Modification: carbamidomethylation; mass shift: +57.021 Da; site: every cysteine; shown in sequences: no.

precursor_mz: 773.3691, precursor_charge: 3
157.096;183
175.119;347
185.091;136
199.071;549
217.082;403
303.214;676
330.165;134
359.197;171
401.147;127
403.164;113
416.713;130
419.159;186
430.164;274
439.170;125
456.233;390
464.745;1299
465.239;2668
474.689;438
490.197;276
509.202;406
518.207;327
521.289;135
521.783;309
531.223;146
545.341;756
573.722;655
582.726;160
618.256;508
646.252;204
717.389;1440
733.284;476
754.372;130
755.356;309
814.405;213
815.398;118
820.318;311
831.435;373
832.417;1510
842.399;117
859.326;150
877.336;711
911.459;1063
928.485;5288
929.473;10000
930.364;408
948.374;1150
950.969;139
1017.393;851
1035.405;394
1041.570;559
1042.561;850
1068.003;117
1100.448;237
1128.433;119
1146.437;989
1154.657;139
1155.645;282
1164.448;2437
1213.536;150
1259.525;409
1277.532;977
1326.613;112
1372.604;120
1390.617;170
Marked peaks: 175.119 -> y1+ | 303.214 -> y2+ | 545.341 -> y4+ | 717.389 -> y6+ | 359.197 -> y6++ | 831.435 -> y7+ | 928.485 -> y8+ | 464.745 -> y8++ | 1041.570 -> y9+ | 521.289 -> y9++ | 1154.657 -> y10+ | 185.091 -> b2+ | 419.159 -> b4+ | 490.197 -> b5+ | 618.256 -> b6+ | 733.284 -> b7+ | 820.318 -> b8+ | 877.336 -> b9+ | 948.374 -> b10+ | 1035.405 -> b11+ | 1164.448 -> b12+ | 1277.532 -> b13+ | 1390.617 -> b14+ | 814.405 -> y7-NH3+ | 911.459 -> y8-NH3+ | 456.233 -> y8-NH3++ | 401.147 -> b4-H2O+ | 859.326 -> b9-H2O+ | 930.364 -> b10-H2O+ | 1017.393 -> b11-H2O+ | 1100.448 -> b12-CH4SO+ | 1146.437 -> b12-H2O+ | 1213.536 -> b13-CH4SO+ | 1259.525 -> b13-H2O+ | 1326.613 -> b14-CH4SO+ | 1372.604 -> b14-H2O+ | 157.096 -> a2+ | 199.071 -> internal-SE-H2O | 217.082 -> internal-SE | 330.165 -> internal-SEL | 403.164 -> internal-PSM(+15.99)A | 531.223 -> internal-PSM(+15.99)AQ | 646.252 -> internal-PSM(+15.99)AQD
Top hit: SPSM(+15.99)AQDSGASELLPNGDLEKR
Match confidence: about even, 55%
Other candidates: PSSM(+15.99)AQDSGASELLPNGDLEKR [about even, 40%]

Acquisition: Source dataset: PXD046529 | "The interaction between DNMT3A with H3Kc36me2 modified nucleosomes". Sample organism: Homo sapiens. The protein sample was treated with trypsin for digestion. The data come from Orbitrap Fusion Lumos.